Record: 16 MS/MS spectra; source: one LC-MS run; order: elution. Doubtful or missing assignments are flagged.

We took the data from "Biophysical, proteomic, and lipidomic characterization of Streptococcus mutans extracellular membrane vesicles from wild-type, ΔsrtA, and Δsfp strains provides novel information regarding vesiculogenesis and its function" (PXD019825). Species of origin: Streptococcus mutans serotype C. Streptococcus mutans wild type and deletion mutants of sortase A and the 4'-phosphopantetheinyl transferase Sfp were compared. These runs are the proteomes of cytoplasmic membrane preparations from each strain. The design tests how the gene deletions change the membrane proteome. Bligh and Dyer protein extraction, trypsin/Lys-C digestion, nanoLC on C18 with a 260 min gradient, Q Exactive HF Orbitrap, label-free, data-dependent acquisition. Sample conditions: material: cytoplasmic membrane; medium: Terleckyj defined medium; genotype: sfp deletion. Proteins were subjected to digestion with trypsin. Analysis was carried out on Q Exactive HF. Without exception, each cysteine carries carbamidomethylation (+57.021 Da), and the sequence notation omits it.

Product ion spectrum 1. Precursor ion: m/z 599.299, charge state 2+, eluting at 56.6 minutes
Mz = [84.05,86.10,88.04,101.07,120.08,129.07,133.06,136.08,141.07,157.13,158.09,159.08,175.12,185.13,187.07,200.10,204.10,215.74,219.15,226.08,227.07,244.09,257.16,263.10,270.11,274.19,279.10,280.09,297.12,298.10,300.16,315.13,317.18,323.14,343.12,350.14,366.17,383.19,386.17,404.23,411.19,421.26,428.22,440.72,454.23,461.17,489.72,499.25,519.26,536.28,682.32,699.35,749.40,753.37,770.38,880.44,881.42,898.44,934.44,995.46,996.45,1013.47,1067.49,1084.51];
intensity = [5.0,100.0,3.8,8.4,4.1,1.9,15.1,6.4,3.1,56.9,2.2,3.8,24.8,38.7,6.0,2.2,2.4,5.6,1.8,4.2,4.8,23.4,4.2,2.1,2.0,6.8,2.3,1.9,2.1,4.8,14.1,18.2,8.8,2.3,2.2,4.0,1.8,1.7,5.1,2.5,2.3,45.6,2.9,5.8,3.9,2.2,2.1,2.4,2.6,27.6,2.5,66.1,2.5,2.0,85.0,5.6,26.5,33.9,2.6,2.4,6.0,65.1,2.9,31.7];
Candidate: LADQAYDFVR (99%)
Monoisotopic mass: 1196.5826 Da
Bond coverage: 9 of 9
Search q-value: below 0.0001
Peak identities: 84.05 -> Q-NH3 immonium; 86.10 -> L/I immonium; 88.04 -> D immonium; 101.07 -> Q immonium; 120.08 -> F immonium; 136.08 -> Y immonium; 157.13 -> a2; 158.09 -> y1-NH3; 159.08 -> internal AD-CO; 175.12 -> y1; 185.13 -> b2; 187.07 -> internal AD; 200.10 -> internal QA; 244.09 -> internal DQ; 257.16 -> y2-NH3; 263.10 -> internal DF; 274.19 -> y2; 279.10 -> internal YD; 300.16 -> b3; 315.13 -> internal ADQ; 350.14 -> internal AYD; 386.17 -> internal ADQA; 404.23 -> y3-NH3; 411.19 -> b4-NH3; 421.26 -> y3; 428.22 -> b4; 440.72 -> y7-H2O^2; 499.25 -> b5; 519.26 -> y4-NH3; 536.28 -> y4; 682.32 -> y5-NH3; 699.35 -> y5; 770.38 -> y6; 880.44 -> y7-H2O; 881.42 -> y7-NH3; 898.44 -> y7; 995.46 -> y8-H2O; 1013.47 -> y8; 1067.49 -> y9-NH3; 1084.51 -> y9

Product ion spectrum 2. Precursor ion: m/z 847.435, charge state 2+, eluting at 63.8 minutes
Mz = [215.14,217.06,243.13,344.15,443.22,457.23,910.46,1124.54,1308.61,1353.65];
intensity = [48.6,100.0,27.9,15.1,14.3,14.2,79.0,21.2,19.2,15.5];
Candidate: ELVDIDVPSHELAEK (60%)
Peak identities: 215.14 -> a2; 243.13 -> b2; 443.22 -> internal VDID; 457.23 -> b4; 910.46 -> y8

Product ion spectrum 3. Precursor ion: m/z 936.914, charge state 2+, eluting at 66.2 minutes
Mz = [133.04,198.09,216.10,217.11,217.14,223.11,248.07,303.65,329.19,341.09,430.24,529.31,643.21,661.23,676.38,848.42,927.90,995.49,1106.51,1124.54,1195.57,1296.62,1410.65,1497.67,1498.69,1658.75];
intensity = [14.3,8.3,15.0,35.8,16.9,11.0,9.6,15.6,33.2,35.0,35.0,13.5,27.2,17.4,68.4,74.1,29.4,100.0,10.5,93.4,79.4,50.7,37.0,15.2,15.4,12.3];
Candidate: QSCSNTAEFGDFVTGPR (99%)
Monoisotopic mass: 1871.8108 Da
Bond coverage: 11 of 16
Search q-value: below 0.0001
Peak identities: 133.04 -> C(cam) immonium; 198.09 -> b2-H2O; 216.10 -> b2; 248.07 -> internal SC; 329.19 -> y3; 430.24 -> y4; 529.31 -> y5; 661.23 -> b6-NH3; 676.38 -> y6; 848.42 -> y8; 927.90 -> precursor-H2O^2; 995.49 -> y9; 1106.51 -> y10-H2O; 1124.54 -> y10; 1195.57 -> y11; 1296.62 -> y12; 1410.65 -> y13

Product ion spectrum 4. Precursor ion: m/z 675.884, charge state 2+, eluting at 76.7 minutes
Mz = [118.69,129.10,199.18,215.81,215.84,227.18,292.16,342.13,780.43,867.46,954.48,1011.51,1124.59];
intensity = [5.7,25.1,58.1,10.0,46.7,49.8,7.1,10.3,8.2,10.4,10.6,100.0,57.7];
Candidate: LLIGSSSEYILR (90%)
Monoisotopic mass: 1349.7555 Da
Bond coverage: 5 of 11
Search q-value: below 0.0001
Peak identities: 199.18 -> a2; 227.18 -> b2; 780.43 -> y6; 867.46 -> y7; 954.48 -> y8; 1011.51 -> y9; 1124.59 -> y10

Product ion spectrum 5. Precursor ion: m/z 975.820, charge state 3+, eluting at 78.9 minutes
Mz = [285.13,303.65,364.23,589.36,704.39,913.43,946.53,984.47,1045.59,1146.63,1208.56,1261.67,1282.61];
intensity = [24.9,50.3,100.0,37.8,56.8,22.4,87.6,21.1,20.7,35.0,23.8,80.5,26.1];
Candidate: ILHFDETGAYTDTSIDTVNKDIVTTR (90%)
Monoisotopic mass: 2924.4403 Da
Bond coverage: 9 of 25
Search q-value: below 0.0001
Peak identities: 285.13 -> internal HF; 364.23 -> b3; 589.36 -> y5; 704.39 -> y6; 913.43 -> b8; 946.53 -> y8; 984.47 -> b9; 1045.59 -> y9; 1146.63 -> y10; 1261.67 -> y11

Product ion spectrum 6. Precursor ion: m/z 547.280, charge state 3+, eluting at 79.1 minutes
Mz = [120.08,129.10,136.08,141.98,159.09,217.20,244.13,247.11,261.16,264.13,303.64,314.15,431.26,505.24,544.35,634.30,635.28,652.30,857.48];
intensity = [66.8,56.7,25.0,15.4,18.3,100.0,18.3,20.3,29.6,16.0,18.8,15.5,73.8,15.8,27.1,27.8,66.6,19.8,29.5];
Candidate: QYVNFMNAQLGINK (90%)
Monoisotopic mass: 1638.8188 Da
Bond coverage: 6 of 13
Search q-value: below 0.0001
Peak identities: 120.08 -> F immonium; 129.10 -> y1-H2O; 136.08 -> Y immonium; 244.13 -> y2-NH3; 261.16 -> y2; 264.13 -> a2; 314.15 -> internal NAQ; 431.26 -> y4; 505.24 -> b4; 544.35 -> y5; 634.30 -> b5-H2O; 635.28 -> b5-NH3; 652.30 -> b5; 857.48 -> y8

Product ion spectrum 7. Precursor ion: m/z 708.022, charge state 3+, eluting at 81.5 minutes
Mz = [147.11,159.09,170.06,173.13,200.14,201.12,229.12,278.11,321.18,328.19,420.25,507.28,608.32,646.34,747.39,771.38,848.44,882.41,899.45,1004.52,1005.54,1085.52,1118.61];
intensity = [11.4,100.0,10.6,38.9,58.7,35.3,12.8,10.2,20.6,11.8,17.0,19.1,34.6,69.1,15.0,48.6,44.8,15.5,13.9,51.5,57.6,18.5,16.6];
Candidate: NIDGDEYVVIGVTTPETATK (90%)
Monoisotopic mass: 2121.0477 Da
Bond coverage: 6 of 19
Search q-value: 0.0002
Peak identities: 147.11 -> y1; 200.14 -> a2; 420.25 -> y4; 646.34 -> y6; 747.39 -> y7; 848.44 -> y8; 1004.52 -> y10

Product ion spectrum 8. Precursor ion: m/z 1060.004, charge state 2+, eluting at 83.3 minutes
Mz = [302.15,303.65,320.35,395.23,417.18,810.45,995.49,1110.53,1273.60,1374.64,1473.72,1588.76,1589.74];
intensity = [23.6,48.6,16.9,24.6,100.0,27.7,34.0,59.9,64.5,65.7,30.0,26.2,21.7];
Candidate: AASPGFDVTYDNATNTVTFK (90%)
Monoisotopic mass: 2117.9906 Da
Bond coverage: 7 of 19
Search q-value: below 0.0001
Peak identities: 302.15 -> internal PGF; 395.23 -> y3; 417.18 -> internal PGFD; 810.45 -> y7; 1110.53 -> y10; 1273.60 -> y11; 1374.64 -> y12; 1473.72 -> y13; 1588.76 -> y14

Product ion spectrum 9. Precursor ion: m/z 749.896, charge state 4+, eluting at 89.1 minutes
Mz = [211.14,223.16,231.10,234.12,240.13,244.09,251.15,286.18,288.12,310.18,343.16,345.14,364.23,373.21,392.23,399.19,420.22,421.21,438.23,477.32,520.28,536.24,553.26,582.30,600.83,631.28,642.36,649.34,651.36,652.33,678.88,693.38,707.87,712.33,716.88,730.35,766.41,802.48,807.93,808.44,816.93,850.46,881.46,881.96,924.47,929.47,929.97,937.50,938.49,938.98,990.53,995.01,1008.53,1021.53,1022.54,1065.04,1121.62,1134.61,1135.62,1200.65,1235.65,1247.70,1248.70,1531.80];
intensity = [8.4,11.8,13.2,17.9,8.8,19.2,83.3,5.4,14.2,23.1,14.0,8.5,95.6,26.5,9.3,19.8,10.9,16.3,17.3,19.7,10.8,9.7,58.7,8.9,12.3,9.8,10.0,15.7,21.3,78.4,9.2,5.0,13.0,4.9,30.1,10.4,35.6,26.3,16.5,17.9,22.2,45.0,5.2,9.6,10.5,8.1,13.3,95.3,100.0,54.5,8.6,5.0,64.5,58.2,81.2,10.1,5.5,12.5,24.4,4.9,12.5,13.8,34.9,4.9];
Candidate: TAKKPIYPSVDTMVTEGGLASVVVDQYK (99%)
Monoisotopic mass: 2995.5576 Da
Bond coverage: 15 of 27
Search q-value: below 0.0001
Peak identities: 211.14 -> internal PI; 231.10 -> internal TE; 244.09 -> internal DQ; 286.18 -> internal SVV; 288.12 -> internal TEG; 310.18 -> y2; 343.16 -> internal VDQ; 345.14 -> internal TEGG; 399.19 -> internal PSVD; 420.22 -> y3-H2O; 421.21 -> y3-NH3; 438.23 -> y3; 536.24 -> y4-NH3; 553.26 -> y4; 600.83 -> b11^2; 631.28 -> internal PSVDTM; 642.36 -> b12-H2O^2; 651.36 -> b12^2; 652.33 -> y5; 707.87 -> b13-H2O^2; 716.88 -> b13^2; 766.41 -> b14^2; 802.48 -> b7; 807.93 -> b15-H2O^2; 808.44 -> b15-H2O^2 isotope; 816.93 -> b15^2; 850.46 -> y7; 881.46 -> b16^2; 881.96 -> b16^2 isotope; 929.47 -> b18-H2O^2; 929.97 -> b18-NH3^2; 937.50 -> y8; 938.49 -> b18^2; 990.53 -> y9-H2O; 995.01 -> b19^2; 1008.53 -> y9; 1021.53 -> b20-H2O^2; 1065.04 -> b21-H2O^2; 1121.62 -> y10; 1200.65 -> b11; 1235.65 -> y12; 1531.80 -> b14

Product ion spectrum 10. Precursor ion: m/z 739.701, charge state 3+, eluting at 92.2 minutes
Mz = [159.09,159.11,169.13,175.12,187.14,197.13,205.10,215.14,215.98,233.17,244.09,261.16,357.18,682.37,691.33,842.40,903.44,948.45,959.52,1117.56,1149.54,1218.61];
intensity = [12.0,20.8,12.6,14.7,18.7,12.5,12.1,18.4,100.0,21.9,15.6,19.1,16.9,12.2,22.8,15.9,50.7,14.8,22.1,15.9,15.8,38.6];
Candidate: ELENINELINSGSLTEEQGK (60%)
Peak identities: 215.14 -> a2; 691.33 -> y6; 842.40 -> b7; 948.45 -> y9; 1149.54 -> y11

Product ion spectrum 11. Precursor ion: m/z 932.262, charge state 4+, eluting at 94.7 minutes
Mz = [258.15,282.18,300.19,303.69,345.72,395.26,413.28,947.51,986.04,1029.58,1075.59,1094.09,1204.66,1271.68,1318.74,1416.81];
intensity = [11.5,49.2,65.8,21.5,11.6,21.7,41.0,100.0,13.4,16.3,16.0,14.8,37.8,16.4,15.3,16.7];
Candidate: IVSLVQNGEMINELKSGQVNGVVLEKPIAEGYVAK (90%)
Monoisotopic mass: 3725.0073 Da
Bond coverage: 9 of 34
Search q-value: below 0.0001
Peak identities: 258.15 -> internal EK; 282.18 -> b3-H2O; 300.19 -> b3; 395.26 -> b4-H2O; 413.28 -> b4; 947.51 -> y9; 986.04 -> y19^2; 1029.58 -> y20^2; 1075.59 -> y10; 1204.66 -> y11; 1271.68 -> y24^2; 1416.81 -> y13

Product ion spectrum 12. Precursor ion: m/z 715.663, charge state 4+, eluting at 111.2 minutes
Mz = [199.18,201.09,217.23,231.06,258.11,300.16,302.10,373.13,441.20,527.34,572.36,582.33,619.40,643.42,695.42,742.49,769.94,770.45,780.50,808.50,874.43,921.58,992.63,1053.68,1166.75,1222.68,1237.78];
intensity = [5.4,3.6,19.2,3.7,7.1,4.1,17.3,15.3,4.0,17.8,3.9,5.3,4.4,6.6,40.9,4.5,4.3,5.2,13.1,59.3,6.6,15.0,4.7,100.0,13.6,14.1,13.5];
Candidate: TNRPLLIIADDVDGEALPTLVLNKIR (90%)
Monoisotopic mass: 2858.6229 Da
Bond coverage: 12 of 25
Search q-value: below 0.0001
Peak identities: 201.09 -> internal EA; 231.06 -> internal DD; 258.11 -> internal GEA; 300.16 -> internal IAD; 302.10 -> internal ADD; 373.13 -> internal DGEA; 527.34 -> y9^2; 582.33 -> b5; 619.40 -> y11^2; 643.42 -> y5; 695.42 -> b6; 742.49 -> y6; 769.94 -> y14^2; 770.45 -> y14^2 isotope; 780.50 -> a7; 808.50 -> b7; 921.58 -> b8; 992.63 -> b9; 1053.68 -> y9; 1166.75 -> y10; 1222.68 -> b11; 1237.78 -> y11

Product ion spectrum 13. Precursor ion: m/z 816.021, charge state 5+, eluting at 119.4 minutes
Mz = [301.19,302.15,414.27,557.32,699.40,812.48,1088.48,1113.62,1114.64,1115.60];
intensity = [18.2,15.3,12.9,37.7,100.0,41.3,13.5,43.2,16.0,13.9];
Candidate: LILPVDSKEANAFADYTEVKDTEGAAVDPGFLGLDIGPK (60%)
Peak identities: 301.19 -> y3; 302.15 -> internal PGF; 414.27 -> y4; 557.32 -> y11^2; 699.40 -> y7; 812.48 -> y8; 1113.62 -> y11

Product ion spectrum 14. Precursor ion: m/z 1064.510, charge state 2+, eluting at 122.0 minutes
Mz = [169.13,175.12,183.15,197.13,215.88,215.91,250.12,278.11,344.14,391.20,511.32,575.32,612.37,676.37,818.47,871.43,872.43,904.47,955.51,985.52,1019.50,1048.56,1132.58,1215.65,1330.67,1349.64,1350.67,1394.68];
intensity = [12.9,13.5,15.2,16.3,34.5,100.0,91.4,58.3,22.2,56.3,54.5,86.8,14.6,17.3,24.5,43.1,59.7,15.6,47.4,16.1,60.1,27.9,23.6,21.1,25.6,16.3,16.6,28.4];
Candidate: NYLDDLDFIDVETPM(+15.99)LAK (90%)
Monoisotopic mass: 2127.0082 Da
Bond coverage: 8 of 17
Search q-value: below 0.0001
Peak identities: 250.12 -> a2; 278.11 -> b2; 344.14 -> internal LDD; 391.20 -> b3; 511.32 -> y5-CH4SO; 575.32 -> y5; 612.37 -> y6-CH4SO; 676.37 -> y6; 904.47 -> y8; 955.51 -> y9-CH4SO; 1019.50 -> y9; 1132.58 -> y10; 1215.65 -> y11-CH4SO; 1330.67 -> y12-CH4SO; 1394.68 -> y12

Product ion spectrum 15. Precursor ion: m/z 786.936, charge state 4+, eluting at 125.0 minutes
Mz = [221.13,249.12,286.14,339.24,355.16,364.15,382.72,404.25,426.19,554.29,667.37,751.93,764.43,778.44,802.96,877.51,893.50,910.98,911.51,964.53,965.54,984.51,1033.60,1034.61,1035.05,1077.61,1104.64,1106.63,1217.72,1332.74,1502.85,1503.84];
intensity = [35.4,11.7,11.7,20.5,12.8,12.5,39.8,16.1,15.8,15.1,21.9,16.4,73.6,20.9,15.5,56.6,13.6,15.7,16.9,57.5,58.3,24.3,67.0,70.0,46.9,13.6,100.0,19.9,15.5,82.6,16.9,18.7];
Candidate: ISPLKPAADAITFDTTGIDIAGVVNFIEKK (90%)
Monoisotopic mass: 3143.7118 Da
Bond coverage: 11 of 29
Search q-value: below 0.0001
Peak identities: 221.13 -> internal TF-CO; 249.12 -> internal TF; 286.14 -> internal GID; 339.24 -> internal PLK; 355.16 -> internal PAAD; 364.15 -> internal TFD; 404.25 -> y3; 426.19 -> internal PAADA; 751.93 -> y14^2; 778.44 -> y6; 877.51 -> y7; 893.50 -> b9; 964.53 -> b10; 965.54 -> b10 isotope; 1033.60 -> y9; 1077.61 -> b11; 1104.64 -> y10; 1217.72 -> y11; 1332.74 -> y12; 1502.85 -> y14

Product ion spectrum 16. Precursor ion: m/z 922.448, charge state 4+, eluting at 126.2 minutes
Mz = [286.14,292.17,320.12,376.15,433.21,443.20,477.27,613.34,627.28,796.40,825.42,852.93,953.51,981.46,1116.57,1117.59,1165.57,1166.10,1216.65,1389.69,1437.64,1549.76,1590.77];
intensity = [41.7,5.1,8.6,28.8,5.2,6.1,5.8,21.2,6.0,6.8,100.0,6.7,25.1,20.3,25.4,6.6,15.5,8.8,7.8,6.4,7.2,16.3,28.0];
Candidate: DLGFDPTYYTALHLNFDLPYDVYKPDVQNPR (90%)
Monoisotopic mass: 3685.7729 Da
Bond coverage: 9 of 30
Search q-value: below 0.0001
Peak identities: 286.14 -> b3; 292.17 -> internal YK; 320.12 -> internal GFD; 376.15 -> internal PYD; 433.21 -> b4; 477.27 -> y8^2; 613.34 -> y5; 627.28 -> b6-H2O; 825.42 -> y7; 953.51 -> y8; 1116.57 -> y9; 1165.57 -> y19^2; 1389.69 -> y23^2; 1590.77 -> y13